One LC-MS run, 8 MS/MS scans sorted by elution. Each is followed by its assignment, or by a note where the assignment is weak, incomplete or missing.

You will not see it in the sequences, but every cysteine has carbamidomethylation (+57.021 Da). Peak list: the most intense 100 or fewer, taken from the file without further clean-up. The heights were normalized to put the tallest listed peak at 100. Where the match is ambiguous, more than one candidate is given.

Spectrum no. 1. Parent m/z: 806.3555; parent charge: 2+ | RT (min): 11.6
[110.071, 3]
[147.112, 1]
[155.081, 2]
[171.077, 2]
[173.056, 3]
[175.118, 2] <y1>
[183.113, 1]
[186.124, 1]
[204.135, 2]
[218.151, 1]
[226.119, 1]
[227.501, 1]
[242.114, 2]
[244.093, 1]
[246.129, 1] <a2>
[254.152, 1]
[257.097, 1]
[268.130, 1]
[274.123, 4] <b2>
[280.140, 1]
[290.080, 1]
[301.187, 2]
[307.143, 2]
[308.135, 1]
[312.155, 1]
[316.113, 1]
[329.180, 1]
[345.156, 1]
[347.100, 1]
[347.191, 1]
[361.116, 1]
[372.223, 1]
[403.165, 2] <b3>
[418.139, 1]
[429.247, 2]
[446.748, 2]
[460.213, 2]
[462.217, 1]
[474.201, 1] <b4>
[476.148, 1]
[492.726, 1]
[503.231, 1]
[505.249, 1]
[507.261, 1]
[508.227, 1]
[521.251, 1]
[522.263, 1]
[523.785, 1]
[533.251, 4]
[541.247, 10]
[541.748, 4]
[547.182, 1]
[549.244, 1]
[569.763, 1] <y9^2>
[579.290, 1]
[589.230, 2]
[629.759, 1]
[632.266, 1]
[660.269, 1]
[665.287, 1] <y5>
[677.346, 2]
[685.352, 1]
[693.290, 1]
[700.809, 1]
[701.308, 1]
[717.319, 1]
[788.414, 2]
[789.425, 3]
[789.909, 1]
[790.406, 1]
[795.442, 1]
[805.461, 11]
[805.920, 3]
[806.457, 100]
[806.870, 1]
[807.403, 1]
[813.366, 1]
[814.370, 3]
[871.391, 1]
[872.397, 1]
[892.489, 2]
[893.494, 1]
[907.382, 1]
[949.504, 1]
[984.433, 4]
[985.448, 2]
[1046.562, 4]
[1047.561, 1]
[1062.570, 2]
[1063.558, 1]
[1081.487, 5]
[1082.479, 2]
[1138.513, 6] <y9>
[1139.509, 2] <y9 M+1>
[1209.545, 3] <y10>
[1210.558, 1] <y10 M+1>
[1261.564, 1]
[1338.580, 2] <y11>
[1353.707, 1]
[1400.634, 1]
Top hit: CLEACLISEETMR (0.35)
Neutral mass: 1610.696 Da

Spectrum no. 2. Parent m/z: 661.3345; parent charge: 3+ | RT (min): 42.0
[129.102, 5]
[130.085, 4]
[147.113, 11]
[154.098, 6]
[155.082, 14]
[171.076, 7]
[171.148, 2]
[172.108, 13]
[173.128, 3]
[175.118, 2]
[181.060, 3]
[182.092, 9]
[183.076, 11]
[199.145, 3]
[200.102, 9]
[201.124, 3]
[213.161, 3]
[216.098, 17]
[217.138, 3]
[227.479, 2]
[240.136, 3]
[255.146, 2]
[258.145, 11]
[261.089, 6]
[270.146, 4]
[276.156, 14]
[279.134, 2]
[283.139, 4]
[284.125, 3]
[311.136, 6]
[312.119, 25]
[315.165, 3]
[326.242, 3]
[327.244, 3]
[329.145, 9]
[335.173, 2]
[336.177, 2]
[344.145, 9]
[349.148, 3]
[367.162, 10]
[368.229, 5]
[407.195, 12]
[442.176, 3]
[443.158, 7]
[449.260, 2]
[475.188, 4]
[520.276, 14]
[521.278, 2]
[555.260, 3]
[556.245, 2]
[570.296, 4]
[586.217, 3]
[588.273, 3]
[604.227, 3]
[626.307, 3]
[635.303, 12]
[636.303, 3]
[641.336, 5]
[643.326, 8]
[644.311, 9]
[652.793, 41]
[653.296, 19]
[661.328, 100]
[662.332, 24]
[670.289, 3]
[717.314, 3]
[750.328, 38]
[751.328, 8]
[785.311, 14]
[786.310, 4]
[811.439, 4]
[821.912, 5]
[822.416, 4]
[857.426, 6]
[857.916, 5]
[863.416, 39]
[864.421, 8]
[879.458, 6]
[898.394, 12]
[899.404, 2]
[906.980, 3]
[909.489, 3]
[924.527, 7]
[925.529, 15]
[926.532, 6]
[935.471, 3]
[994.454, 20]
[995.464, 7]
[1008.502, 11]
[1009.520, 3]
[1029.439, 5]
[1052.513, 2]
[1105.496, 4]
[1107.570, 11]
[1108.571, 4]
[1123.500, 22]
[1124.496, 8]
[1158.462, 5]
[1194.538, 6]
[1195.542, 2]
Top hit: none found
Neutral mass: 1980.982 Da

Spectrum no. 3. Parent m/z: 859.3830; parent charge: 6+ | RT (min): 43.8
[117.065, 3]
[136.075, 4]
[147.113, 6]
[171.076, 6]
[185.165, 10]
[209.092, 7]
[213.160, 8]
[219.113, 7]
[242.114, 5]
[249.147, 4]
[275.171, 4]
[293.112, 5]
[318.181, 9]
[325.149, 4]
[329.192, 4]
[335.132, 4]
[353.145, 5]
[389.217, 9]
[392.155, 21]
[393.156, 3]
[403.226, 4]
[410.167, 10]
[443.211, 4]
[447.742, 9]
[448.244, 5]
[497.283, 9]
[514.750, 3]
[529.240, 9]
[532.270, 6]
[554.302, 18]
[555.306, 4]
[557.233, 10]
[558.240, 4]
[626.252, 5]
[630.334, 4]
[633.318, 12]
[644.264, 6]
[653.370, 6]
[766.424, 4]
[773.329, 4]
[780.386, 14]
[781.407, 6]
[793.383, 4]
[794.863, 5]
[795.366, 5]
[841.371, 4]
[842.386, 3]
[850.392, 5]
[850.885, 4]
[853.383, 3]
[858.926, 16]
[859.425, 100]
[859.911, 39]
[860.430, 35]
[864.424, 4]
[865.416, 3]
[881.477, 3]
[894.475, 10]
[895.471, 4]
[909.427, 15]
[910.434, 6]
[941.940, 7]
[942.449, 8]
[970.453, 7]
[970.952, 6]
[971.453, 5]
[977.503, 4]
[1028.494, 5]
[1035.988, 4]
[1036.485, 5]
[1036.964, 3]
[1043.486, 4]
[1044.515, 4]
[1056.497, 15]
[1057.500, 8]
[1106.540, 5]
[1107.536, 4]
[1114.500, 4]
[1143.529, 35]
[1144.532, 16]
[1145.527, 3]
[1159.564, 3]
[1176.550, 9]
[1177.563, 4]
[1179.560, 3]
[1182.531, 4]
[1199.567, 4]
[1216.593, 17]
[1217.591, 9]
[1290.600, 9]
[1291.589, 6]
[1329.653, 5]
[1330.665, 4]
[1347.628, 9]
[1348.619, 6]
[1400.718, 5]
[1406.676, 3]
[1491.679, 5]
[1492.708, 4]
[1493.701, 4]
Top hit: unidentified
Neutral mass: 5150.254 Da
A peptide near this m/z would explain some peaks: EPGSGFSFEFTEQQK (2+), giving 147.113 [y1], 275.171 [y2], 532.270 [y4], 633.318 [y5], 780.386 [y6], 909.427 [y7], 1056.497 [y8], 1143.529 [y9], 1290.600 [y10], 1347.628 [y11], 1491.679 [y13]

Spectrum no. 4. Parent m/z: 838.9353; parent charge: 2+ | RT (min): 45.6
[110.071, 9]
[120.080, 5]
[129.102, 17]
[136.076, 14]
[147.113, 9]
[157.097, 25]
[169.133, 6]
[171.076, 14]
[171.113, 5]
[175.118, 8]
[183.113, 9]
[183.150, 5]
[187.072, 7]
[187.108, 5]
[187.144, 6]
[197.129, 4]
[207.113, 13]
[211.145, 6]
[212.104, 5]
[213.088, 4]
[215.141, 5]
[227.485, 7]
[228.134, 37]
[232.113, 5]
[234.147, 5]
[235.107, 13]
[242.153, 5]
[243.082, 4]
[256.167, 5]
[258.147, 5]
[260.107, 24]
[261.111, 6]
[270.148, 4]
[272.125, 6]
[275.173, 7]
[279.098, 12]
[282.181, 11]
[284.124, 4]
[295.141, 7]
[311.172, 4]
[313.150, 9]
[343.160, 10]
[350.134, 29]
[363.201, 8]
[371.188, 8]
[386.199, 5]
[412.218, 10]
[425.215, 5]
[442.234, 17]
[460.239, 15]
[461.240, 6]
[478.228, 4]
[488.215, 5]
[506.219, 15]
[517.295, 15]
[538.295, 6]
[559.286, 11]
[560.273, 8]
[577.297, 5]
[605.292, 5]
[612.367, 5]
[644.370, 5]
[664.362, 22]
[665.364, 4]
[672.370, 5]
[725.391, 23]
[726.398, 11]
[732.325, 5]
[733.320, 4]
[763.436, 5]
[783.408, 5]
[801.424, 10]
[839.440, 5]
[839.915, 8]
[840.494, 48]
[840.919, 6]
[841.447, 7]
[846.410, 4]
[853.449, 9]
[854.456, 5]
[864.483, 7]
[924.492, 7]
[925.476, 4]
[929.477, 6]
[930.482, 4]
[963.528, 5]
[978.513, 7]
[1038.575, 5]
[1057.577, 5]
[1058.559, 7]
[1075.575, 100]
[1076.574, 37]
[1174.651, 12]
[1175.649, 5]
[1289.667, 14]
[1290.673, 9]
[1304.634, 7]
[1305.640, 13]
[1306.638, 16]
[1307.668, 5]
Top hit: unidentified
Neutral mass: 1675.856 Da

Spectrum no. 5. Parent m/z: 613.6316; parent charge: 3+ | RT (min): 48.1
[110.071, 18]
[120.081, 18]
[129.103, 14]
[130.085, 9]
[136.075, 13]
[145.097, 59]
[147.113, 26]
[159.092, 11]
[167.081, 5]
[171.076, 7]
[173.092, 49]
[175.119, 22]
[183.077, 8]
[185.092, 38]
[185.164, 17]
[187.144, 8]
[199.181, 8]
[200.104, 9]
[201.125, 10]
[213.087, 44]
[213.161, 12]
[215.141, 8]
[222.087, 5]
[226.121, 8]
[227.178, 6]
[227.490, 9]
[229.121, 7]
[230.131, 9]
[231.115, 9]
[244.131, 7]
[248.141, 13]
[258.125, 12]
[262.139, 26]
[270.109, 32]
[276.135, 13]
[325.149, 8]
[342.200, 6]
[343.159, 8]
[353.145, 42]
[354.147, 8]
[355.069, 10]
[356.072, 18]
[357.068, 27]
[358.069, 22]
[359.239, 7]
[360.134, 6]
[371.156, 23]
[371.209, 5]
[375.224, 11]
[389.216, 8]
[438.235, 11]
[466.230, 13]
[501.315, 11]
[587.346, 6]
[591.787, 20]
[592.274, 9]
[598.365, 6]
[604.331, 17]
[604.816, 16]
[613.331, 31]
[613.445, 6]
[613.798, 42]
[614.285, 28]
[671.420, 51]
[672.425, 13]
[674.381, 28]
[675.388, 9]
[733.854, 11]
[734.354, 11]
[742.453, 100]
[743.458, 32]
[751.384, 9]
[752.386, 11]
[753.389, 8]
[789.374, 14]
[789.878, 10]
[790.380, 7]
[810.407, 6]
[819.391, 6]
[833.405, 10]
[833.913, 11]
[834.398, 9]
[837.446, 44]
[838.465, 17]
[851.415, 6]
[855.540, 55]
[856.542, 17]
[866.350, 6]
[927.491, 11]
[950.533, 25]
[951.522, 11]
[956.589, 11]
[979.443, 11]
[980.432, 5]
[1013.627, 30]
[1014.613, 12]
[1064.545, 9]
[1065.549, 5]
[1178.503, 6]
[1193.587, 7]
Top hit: not identified
Neutral mass: 1837.873 Da

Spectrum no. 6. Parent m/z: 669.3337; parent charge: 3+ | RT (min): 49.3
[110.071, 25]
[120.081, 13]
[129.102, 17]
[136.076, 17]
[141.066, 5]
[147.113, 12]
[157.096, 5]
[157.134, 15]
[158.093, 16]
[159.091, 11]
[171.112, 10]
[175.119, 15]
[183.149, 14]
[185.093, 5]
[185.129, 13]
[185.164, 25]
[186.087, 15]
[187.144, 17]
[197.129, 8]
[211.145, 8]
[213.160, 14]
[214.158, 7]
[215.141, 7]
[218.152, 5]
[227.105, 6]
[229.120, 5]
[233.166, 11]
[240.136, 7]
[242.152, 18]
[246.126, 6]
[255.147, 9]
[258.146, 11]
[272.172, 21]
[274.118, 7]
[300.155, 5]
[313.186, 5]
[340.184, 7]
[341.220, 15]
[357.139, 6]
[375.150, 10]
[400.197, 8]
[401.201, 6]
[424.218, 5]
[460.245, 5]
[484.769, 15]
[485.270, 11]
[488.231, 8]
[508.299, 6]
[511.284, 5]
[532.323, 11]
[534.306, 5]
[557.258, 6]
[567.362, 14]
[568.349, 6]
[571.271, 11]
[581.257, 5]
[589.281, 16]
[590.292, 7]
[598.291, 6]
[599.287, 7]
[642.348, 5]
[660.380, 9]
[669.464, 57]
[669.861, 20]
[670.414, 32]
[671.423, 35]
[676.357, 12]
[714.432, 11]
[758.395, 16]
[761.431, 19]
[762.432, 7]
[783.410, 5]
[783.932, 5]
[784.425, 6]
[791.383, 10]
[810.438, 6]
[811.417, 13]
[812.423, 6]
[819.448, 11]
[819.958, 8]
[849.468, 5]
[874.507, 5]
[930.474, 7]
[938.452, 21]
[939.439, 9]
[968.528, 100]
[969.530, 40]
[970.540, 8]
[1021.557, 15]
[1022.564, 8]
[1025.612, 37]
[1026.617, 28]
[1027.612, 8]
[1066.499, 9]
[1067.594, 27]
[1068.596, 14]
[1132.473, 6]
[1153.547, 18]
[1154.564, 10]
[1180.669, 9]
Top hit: no confident match
Neutral mass: 2004.979 Da

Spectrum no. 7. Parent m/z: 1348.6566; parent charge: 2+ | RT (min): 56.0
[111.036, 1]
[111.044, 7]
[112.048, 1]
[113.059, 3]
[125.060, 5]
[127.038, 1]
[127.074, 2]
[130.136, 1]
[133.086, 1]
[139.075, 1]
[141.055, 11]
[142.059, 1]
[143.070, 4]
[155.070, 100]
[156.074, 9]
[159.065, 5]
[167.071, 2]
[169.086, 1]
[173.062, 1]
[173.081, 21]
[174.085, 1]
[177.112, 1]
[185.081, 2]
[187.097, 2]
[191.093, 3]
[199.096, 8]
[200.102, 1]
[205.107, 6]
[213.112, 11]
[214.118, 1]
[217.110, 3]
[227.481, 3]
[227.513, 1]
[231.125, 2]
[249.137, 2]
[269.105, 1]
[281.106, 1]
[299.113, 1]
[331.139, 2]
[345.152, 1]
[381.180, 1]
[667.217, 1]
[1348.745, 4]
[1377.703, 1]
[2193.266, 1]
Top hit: no confident match
Neutral mass: 2695.299 Da

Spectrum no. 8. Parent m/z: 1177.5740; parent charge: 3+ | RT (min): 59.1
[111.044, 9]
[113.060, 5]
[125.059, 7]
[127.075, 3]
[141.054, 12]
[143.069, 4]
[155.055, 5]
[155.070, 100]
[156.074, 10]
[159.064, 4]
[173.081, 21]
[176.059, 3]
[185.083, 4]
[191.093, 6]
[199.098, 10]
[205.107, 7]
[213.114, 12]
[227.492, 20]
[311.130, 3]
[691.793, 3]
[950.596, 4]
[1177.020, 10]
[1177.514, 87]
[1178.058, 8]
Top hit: none found
Neutral mass: 3529.700 Da

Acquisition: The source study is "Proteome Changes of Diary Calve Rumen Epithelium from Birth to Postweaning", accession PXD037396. The biological material was derived from Bos taurus. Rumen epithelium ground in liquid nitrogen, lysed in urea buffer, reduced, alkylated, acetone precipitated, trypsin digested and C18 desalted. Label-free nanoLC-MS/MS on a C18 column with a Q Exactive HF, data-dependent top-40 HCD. Experimental condition: strain: Holstein; material: rumen epithelium. Enzyme: trypsin. Peptides were fragmented with HCD and the spectra were recorded on Q Exactive HF.